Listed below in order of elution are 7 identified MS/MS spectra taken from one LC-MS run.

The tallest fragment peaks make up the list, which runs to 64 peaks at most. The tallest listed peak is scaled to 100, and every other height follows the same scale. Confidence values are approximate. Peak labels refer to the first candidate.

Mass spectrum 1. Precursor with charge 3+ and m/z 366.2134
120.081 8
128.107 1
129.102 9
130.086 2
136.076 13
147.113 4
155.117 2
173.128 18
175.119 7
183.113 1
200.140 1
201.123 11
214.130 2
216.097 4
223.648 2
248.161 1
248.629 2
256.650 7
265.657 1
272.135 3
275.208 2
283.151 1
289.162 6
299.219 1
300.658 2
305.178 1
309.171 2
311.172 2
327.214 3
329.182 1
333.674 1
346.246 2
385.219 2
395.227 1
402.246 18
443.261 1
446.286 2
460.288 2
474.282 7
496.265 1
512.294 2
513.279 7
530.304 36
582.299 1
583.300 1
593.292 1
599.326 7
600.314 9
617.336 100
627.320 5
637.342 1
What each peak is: 120.081 immonium F | 129.102 y(1)-18 | 130.086 y(1)-17 | 136.076 immonium Y | 147.113 y(1) | 214.130 b(2) | 275.208 y(2) | 299.219 a(3) | 327.214 b(3) | 346.246 y(3) | 443.261 y(4)-17 | 446.286 a(4) | 460.288 y(4) | 474.282 b(4) | 637.342 b(5)
Likeliest peptide: GRIFYNAKK
Confidence: 90%
Also possible: none in contention

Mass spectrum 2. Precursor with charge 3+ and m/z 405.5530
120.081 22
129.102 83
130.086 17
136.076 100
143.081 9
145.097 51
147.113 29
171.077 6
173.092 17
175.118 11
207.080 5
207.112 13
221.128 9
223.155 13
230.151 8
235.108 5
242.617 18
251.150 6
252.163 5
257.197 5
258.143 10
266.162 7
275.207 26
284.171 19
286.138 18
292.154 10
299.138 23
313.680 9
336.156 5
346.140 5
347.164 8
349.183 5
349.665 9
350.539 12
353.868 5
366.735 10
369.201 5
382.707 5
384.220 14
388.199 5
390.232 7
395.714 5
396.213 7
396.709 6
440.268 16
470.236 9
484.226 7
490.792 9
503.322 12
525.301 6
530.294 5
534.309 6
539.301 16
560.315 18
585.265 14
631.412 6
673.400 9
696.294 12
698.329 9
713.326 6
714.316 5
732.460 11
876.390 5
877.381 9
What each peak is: 120.081 immonium F | 129.102 y(1)-18 | 130.086 y(1)-17 | 147.113 y(1) | 171.077 b(2)-64 | 207.080 a(2) | 252.163 y(4)^2 | 257.197 y(2)-18 | 275.207 y(2) | 366.735 y(6)^2 | 384.220 p-64^3 | 390.232 y(3) | 440.268 y(7)^2 | 490.792 y(8)^2 | 503.322 y(4) | 525.301 y(9)-18^2 | 534.309 y(9)^2 | 631.412 y(5) | 732.460 y(6)
Likeliest peptide: M[Oxidation]STFTKLDKK
Confidence: 99%
Also possible: none in contention
Likely co-fragmented peptide: TAYYQDADHK, 3+, precursor 404.52. Ions: 173.092 b(2) | 284.171 y(2) | 336.156 b(3) | 470.236 y(4) | 585.265 y(5) | 713.326 y(6) | 876.390 y(7)

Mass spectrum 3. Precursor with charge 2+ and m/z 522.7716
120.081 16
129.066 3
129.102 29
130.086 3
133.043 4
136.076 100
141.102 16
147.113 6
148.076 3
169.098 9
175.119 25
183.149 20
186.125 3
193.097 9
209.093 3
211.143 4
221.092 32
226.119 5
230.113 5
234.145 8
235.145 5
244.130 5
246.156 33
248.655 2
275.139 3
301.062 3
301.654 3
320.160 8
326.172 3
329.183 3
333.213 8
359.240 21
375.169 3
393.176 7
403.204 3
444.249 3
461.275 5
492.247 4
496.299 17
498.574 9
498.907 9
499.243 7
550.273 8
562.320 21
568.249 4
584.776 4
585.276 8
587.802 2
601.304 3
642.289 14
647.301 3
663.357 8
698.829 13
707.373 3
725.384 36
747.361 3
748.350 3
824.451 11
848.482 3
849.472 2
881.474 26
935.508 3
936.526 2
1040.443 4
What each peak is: 129.102 y(1)-18 | 130.086 y(1)-17 | 136.076 immonium Y | 147.113 y(1) | 193.097 a(2) | 221.092 b(2) | 230.113 internal TQ | 234.145 y(2) | 320.160 b(3) | 329.183 internal TQV | 333.213 y(3) | 375.169 internal YTQ-18 | 393.176 internal YTQ | 444.249 y(4)-17 | 461.275 y(4) | 492.247 internal VYTQ | 562.320 y(5) | 707.373 y(6)-18 | 725.384 y(6) | 824.451 y(7) | 881.474 y(8)
Likeliest peptide: YGVYTQVSK
Confidence: 99%
Also possible: none in contention

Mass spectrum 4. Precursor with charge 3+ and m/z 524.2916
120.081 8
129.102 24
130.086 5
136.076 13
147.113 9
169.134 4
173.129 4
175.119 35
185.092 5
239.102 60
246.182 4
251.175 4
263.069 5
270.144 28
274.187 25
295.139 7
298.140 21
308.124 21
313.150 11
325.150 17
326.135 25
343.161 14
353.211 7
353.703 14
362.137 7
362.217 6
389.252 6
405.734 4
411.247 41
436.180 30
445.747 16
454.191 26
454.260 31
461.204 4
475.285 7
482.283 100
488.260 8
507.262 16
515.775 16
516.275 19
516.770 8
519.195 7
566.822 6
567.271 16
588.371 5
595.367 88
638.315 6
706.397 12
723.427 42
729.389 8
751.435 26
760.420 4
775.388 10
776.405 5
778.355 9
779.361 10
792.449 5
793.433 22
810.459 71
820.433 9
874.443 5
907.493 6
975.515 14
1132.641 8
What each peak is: 120.081 immonium F | 173.129 a(2) | 175.119 y(1) | 389.252 y(3) | 566.822 y(9)^2 | 729.389 y(12)^2 | 760.420 y(6) | 793.433 b(7)-18 | 907.493 y(7) | 1132.641 y(9)
Likeliest peptide: LSTHPKFEEILTR
Confidence: 90%
Also possible: none in contention

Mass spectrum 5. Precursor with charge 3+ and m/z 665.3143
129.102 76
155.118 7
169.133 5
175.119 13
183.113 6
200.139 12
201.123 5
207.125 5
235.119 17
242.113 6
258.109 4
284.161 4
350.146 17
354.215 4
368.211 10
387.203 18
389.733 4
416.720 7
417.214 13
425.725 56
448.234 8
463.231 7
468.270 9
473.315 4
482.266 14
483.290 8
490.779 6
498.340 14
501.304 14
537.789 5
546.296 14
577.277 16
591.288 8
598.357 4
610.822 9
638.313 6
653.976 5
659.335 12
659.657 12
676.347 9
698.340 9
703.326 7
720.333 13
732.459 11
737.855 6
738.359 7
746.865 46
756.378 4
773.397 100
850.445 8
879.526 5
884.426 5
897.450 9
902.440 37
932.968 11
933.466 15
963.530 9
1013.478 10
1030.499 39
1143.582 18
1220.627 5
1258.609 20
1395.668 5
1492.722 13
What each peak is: 175.119 y(1) | 498.340 y(4) | 732.459 y(6) | 879.526 y(7)
Likeliest peptide: QC[Carbamidomethyl]QNWNHM[Oxidation]FPHPIIR
Confidence: 90%
Also possible: none in contention
Likely co-fragmented peptide: KATSIPHDIQEPVEC[Carbamidomethyl]LR, 3+, precursor 665.01. Ions: 200.139 b(2) | 448.234 y(3) | 501.304 b(5) | 577.277 y(4) | 598.357 b(6) | 676.347 y(5) | 773.397 y(6) | 850.445 b(8) | 902.440 y(7) | 963.530 b(9) | 1030.499 y(8) | 1143.582 y(9) | 1220.627 b(11) | 1258.609 y(10) | 1395.668 y(11) | 1492.722 y(12)

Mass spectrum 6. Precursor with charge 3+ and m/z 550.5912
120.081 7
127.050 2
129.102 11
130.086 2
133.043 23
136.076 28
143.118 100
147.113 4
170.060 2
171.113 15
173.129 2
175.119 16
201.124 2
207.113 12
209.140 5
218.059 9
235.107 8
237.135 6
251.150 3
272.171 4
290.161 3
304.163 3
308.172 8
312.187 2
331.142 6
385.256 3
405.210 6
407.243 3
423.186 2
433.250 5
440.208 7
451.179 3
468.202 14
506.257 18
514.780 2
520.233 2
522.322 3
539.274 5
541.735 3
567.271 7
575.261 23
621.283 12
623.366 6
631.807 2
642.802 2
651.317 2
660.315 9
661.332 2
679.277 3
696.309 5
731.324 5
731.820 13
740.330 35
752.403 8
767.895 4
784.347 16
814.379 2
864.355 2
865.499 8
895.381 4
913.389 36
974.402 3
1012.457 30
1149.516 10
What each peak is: 133.043 immonium C(cam) | 136.076 immonium Y | 143.118 a(2) | 171.113 b(2) | 175.119 y(1) | 209.140 internal HV-28 | 218.059 internal C[Carbamidomethyl]G | 237.135 internal HV | 251.150 internal LH | 304.163 y(2) | 308.172 internal GLH | 331.142 b(3) | 405.210 y(3) | 468.202 internal C[Carbamidomethyl]GLH | 506.257 y(4) | 575.261 y(9)^2 | 621.283 y(5) | 631.807 y(10)^2 | 660.315 y(11)^2 | 731.324 y(12)-18^2 | 731.820 y(12)-17^2 | 740.330 y(12)^2 | 784.347 y(6) | 895.381 y(7)-18 | 913.389 y(7) | 1012.457 y(8) | 1149.516 y(9)
Likeliest peptide: GLC[Carbamidomethyl]GLHVEYDTTER
Confidence: 99%
Also possible: none in contention

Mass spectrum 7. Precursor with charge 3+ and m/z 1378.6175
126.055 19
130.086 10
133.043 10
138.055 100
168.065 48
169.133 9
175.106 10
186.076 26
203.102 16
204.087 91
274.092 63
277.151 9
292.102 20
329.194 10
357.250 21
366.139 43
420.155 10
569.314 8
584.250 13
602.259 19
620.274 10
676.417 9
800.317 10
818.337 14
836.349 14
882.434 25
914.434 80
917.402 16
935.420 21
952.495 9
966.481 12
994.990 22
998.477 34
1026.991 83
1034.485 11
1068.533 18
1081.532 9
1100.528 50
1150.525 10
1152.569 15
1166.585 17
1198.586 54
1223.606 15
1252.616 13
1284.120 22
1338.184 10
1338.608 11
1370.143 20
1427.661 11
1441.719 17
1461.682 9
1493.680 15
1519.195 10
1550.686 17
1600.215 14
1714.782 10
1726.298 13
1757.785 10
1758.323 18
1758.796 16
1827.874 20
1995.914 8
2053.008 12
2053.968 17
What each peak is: 130.086 y(1)-17 | 133.043 immonium C(cam) | 175.106 a(2) | 203.102 b(2) | 357.250 y(3) | 420.155 b(4) | 569.314 internal PVFGPA | 602.259 b(6)-18 | 620.274 b(6) | 676.417 y(5) | 818.337 b(8)-18 | 836.349 b(8) | 882.434 y(16)-64^2 | 914.434 y(16)^2 | 917.402 b(9)-18 | 935.420 b(9) | 952.495 y(7) | 966.481 y(18)-64^2 | 994.990 y(19)-64^2 | 998.477 y(18)^2 | 1026.991 y(19)^2 | 1034.485 b(10) | 1068.533 y(20)-64^2 | 1081.532 y(8) | 1100.528 y(20)^2 | 1152.569 y(9) | 1166.585 y(22)-64^2 | 1198.586 y(22)^2 | 1223.606 y(10) | 1284.120 y(24)^2 | 1370.143 y(26)^2 | 1427.661 y(27)^2 | 1441.719 y(12) | 1550.686 y(29)^2 | 1600.215 y(30)^2 | 1757.785 y(33)^2 | 1827.874 y(16) | 2053.008 y(19)
Likeliest peptide: TTGC[Carbamidomethyl]SLSEVVDMDGDGNPVFGPAPSSDAFAAEM[Oxidation]ERYPLK
Confidence: 99%
Also possible: none in contention

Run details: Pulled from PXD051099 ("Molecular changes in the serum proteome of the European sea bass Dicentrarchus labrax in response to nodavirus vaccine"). Species sampled: Dicentrarchus labrax. Sample conditions: material: blood serum. The protein sample was treated with trypsin for digestion. Mass spectrometer used: Orbitrap Exploris 480.